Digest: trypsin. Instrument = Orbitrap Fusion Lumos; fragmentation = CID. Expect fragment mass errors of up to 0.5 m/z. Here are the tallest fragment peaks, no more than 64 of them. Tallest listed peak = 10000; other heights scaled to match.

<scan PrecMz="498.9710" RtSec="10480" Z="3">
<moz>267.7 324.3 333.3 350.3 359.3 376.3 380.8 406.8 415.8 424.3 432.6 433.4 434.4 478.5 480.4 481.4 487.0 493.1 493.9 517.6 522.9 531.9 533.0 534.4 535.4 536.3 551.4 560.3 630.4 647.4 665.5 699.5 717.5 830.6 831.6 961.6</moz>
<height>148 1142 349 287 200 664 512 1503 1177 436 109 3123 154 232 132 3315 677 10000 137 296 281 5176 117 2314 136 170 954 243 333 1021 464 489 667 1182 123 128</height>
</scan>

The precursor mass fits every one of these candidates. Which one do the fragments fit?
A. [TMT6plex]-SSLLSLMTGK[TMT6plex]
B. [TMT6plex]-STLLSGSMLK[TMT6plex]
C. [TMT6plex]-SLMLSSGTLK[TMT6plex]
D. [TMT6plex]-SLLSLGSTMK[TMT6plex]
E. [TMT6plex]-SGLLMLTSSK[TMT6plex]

The answer is A.

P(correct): 99%
Interpreted peaks:
433.4: y2 +GK[TMT6plex]
534.4: y3 +T
665.5: y4 +M
333.3: y4++
630.4: b4
717.5: b5 +S
830.6: b6 +L
415.8: b6++
961.6: b7 +M
481.4: b7++
531.9: b8++ +T
560.3: b9++ +G
647.4: y4-H2O
380.8: y5-H2O++
424.3: y6-H2O++
699.5: b5-H2O
350.3: b5-H2O++
406.8: b6-H2O++
522.9: b8-H2O++
551.4: b9-H2O++
493.1: precursor-H2O+++
434.4: y2 iso1
535.4: y3 iso1
831.6: b6 iso1